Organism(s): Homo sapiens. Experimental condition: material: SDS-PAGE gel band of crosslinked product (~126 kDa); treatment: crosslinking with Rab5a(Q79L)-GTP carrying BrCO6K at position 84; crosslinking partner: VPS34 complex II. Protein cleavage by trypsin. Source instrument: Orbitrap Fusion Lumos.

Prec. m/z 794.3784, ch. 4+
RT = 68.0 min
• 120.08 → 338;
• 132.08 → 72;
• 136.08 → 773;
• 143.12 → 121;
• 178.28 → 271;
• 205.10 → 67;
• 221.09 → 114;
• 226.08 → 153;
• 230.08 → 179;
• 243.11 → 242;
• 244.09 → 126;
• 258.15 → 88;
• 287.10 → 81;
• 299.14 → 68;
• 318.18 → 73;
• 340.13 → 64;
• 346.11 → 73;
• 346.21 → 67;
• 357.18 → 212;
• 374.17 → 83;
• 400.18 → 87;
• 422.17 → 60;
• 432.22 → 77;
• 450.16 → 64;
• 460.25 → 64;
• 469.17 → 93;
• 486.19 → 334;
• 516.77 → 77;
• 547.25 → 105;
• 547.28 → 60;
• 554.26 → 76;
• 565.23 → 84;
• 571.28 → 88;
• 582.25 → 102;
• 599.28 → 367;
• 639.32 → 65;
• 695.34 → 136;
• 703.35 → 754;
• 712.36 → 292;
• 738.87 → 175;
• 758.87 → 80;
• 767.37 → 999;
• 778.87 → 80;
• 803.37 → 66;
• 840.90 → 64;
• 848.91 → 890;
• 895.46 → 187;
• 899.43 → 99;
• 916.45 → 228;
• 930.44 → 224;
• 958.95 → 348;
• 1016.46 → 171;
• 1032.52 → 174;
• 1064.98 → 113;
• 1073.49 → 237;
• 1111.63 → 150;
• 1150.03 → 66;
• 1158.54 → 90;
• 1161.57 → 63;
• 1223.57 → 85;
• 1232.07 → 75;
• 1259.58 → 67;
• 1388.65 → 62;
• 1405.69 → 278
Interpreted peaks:
y3 +AQK	346.21
y4 +N	460.25
y5 +S	547.28
y7 +GY	767.37
y8 +K	895.46
y9 +H	1032.52
y9(2+)	516.77
y10 +E	1161.57
y12 +PF	1405.69
y12(2+)	703.35
y13(2+) +A	738.87
y15(2+) +YG	848.91
y16(2+) +Y	930.44
y17(2+) +G	958.95
y18(2+) +D	1016.46
y19(2+) +N	1073.49
y21(2+) +GL	1158.54
y22(2+) +F	1232.07
b2 +NQ	243.11
b4 +NE	486.19
b5 +I	599.28
b6 +I	712.36
b8 +FG	916.45
y2-NH3	258.15
y12-NH3	1388.65
y14-NH3(2+)	758.87
y19-NH3(2+)	1064.98
y21-NH3(2+)	1150.03
y22-NH3(2+)	1223.57
b2-NH3	226.08
b3-NH3	340.13
b4-NH3	469.17
b5-NH3	582.25
b6-NH3	695.34
b8-NH3	899.43
a5	571.28
internal FG	205.10
internal GY	221.09
internal ND	230.08
internal NE	244.09
internal NDG	287.10
internal IFG	318.18
internal NEI	357.18
internal PFE	374.17
internal GLND	400.18
internal GYSN	422.17
internal FGLN	432.22
internal NDGY	450.16
internal PFEHK	639.32
imm F	120.08
imm Y	136.08
Sequence: NQNEIIFGLNDGYYGAPFEHKGYSNAQK
Confidence: 99%
Chemical formula: C143H204N38O45
Monoisotopic mass: 3173.4843 Da
Intensity explained: 89%
Bonds covered: 20 of 27
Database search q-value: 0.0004
Source protein: UV radiation resistance-associated gene protein (UVRAG, Q9P2Y5)
Protein positions: 149-176
Observed mass: 3173.484 Da
Order not shown by the fragments: N1-Q2, N3-E4, Y14-G15, P17-F18, G22-Y23, A26-K28